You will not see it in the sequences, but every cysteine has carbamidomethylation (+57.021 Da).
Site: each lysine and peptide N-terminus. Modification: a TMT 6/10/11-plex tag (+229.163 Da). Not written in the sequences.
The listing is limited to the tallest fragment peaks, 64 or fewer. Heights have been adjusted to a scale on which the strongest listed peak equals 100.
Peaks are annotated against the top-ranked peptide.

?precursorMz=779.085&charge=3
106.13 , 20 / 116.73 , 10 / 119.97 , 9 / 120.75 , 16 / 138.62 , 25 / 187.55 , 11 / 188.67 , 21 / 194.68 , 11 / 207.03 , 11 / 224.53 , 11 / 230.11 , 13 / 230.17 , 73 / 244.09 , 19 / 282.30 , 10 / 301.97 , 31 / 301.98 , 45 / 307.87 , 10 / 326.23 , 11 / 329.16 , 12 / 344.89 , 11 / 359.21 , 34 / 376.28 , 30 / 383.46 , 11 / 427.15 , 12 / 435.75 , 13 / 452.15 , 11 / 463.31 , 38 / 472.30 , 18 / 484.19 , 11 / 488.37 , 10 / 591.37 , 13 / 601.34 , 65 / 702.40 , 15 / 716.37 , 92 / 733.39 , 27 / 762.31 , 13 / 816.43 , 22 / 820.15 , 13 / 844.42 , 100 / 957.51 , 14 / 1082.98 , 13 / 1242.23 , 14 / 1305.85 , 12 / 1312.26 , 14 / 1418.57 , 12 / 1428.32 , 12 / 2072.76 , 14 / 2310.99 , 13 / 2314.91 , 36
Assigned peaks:
y1 +K 376.28
y2 +S 463.31
y3 +Q 591.37
b1 +E 359.21
b2 +L 472.30
b3 +E 601.34
b4 +D 716.37
b5 +Q 844.42
b6 +I 957.51
y4-H2O 702.40
a5 816.43
int. TQ 230.11
int. DQ 244.09
cleaved tag 230.17
Call: ELEDQITQLTTNEQSK
Reliability: 0.99
Theoretical neutral mass: 2334.2320 Da
Intensity explained: 50%
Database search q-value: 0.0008
Source protein: WD repeat-containing protein 55 homolog (CG14722, Q8T088)
Residues: 282-297
Organism: Drosophila melanogaster
Order not shown by the fragments: T7-E13

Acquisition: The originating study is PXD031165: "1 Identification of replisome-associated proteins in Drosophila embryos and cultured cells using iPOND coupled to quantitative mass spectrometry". Species of origin: Drosophila melanogaster. iPOND (isolation of proteins on nascent DNA) coupled to TMT quantitative proteomics was used to identify replication fork-associated proteins in post-MZT Drosophila embryos and cultured S2 cells. EdU pulse-labelled samples were compared with thymidine chase controls across biological replicates multiplexed in one TMT experiment per system. Recorded for this sample: material: whole embryos; time: 3-5 h after egg laying (post-MZT); extract: iPOND streptavidin pull-down of EdU-labelled nascent chromatin; multiplexed conditions: EdU pulse and thymidine chase replicates. The digestion used trypsin. Fragmentation used: HCD.